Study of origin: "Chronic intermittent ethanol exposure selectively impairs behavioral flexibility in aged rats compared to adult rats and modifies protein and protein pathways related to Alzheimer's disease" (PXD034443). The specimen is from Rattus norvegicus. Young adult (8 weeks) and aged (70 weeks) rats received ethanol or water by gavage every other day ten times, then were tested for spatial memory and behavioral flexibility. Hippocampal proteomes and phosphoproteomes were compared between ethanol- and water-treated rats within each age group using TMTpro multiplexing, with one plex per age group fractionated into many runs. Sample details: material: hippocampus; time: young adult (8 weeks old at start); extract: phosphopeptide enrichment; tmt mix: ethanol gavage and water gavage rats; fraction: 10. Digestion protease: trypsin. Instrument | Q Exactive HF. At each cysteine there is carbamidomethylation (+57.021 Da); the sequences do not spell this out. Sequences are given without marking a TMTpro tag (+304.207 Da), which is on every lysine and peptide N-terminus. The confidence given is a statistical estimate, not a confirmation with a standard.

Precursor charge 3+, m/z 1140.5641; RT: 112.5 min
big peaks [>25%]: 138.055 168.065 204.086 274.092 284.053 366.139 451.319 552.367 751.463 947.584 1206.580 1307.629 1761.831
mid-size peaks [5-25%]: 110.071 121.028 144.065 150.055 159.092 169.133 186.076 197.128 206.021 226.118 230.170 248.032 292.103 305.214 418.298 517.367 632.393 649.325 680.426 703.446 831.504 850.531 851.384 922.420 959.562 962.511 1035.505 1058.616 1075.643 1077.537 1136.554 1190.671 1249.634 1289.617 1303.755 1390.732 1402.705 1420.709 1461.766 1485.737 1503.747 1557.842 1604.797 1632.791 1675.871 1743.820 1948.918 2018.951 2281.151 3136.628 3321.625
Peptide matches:
  IVDNTDDETLT(ph)EEWALDQPVAQTK | 98%
PTMs: phosphorylation on T11
Theoretical neutral mass: 3418.6678 Da
Error: +0.8 ppm
Bonds covered: 17 of 23
Measured neutral mass: 3418.670 Da
Peak assignments:
ion	m/z
immonium W	159.09
internal PV-CO	169.13
internal PV	197.13
internal QP	226.12
whole tag	305.21
b1	418.30
y1	451.32
b2	517.37
y2	552.37
b3	632.39
y3	680.43
y4	751.46
y5	850.53
y6	947.58
b6	962.51
y7-NH3	1058.62
y7	1075.64
b7	1077.54
y8	1190.67
b8	1206.58
b9-H2O	1289.62
y9	1303.76
b9	1307.63
b10-H2O	1402.71
b10	1420.71
b11-H3PO4	1503.75
b12-H3PO4	1632.79
b13-H3PO4	1761.83
b15-H3PO4	2018.95